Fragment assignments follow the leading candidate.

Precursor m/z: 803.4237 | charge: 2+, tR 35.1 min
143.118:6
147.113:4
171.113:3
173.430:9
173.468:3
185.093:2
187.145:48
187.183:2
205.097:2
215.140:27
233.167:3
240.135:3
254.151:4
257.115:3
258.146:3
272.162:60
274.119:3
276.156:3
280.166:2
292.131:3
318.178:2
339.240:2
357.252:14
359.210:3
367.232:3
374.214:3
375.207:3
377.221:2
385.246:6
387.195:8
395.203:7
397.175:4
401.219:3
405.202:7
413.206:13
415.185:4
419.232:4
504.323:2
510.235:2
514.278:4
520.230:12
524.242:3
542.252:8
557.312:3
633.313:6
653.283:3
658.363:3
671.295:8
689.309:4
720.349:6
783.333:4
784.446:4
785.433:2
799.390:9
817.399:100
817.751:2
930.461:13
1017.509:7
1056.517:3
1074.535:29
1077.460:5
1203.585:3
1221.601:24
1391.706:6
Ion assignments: 147.113 is y1 +K; 276.156 is y2 +E; 405.202 is y3 +E; 520.230 is y4 +D; 633.313 is y5 +L; 720.349 is y6 +S; 817.399 is y7 +P; 1017.509 is y9 +SI; 1074.535 is y10 +G; 1221.601 is y11 +F; 1391.706 is y13 +GL; 215.140 is b2 +TL; 272.162 is b3 +G; 385.246 is b4 +L; 258.146 is y2-H2O; 387.195 is y3-H2O; 799.390 is y7-H2O; 1056.517 is y10-H2O; 1203.585 is y11-H2O; 254.151 is b3-H2O; 367.232 is b4-H2O; 658.363 is b7-H2O; 187.145 is a2; 357.252 is a4; 143.118 is internal LG-CO; 171.113 is internal LG; 185.093 is internal PS; 205.097 is internal FG; 274.119 is internal FGS-H2O; 292.131 is internal FGS; 375.207 is internal GLFG; 413.206 is internal PSLD; 542.252 is internal PSLDE; 671.295 is internal PSLDEE
Top candidate: TLGLFGSIPSLDEEK, probability 0.99
Modified residues: none
Chemical formula: C72H116N16O25
Calculated mass: 1604.8298 Da
Cleavages seen: 12 of 14
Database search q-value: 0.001
Protein match: ABC transporter, ATP-binding protein (oppD2, D5RBV0)
Location: 252-266
Protein's organism: Fusobacterium nucleatum
Neutral mass: 1604.833 Da
Order not shown by the fragments: T1-L2, S7-I8

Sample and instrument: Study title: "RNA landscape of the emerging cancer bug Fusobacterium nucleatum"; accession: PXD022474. The sample is from Fusobacterium nucleatum subsp. nucleatum ATCC 23726. Recorded for this sample: strain: ATCC 23726. Digestion: trypsin. The spectra come from Orbitrap Fusion, and fragmentation was by HCD.